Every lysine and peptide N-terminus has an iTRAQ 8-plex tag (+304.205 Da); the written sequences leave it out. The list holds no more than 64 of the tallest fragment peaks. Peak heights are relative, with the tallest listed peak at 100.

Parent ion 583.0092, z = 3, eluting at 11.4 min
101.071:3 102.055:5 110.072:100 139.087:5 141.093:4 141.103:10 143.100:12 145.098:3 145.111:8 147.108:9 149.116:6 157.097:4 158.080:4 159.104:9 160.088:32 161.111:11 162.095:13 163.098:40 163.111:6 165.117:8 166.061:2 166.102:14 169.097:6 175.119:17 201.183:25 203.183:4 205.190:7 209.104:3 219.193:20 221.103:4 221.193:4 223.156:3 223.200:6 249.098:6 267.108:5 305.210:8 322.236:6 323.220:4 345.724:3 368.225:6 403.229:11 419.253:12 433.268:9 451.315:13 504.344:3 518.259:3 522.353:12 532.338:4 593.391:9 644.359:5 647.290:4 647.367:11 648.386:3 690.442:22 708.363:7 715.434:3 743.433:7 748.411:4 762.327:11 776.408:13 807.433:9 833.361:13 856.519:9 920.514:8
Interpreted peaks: 101.071 (immonium Q), 110.072 (immonium H), 305.210 (whole tag), 345.724 (y4 2+), 433.268 (b1), 451.315 (y1), 504.344 (y2-H2O), 522.353 (y2), 593.391 (y3), 690.442 (y4), 708.363 (b3), 743.433 (b4-CH4SO), 807.433 (b4), 856.519 (b5-CH4SO), 920.514 (b5)
Hits: {"QM[Oxidation]QVLHPAAK": 0.99}
Mass error: -0.8 ppm
From protein: T-complex protein 1 subunit delta (A0A3Q1EC66)
Protein's organism: Acanthochromis polyacanthus
Neutral mass: 1746.006 Da
Probable second peptide in the scan: NIDEHANEDVER [z=3] - 175.119 (y1), 403.229 (y3), 518.259 (y4), 532.338 (b2), 647.367 (b3), 776.408 (b4)

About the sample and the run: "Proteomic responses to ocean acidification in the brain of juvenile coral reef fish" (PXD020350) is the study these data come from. Species of origin: Acanthochromis polyacanthus. Recorded for this sample: material: whole brain; time: juvenile, 5 weeks old; extract: protein, tryptic peptides, SCX fractionated; mixed channels: control and elevated CO2 (short-term, long-term, inter-generational) for sensitive and tolerant parental phenotypes. Cleaved with trypsin. Note that the instrument was Q Exactive HF.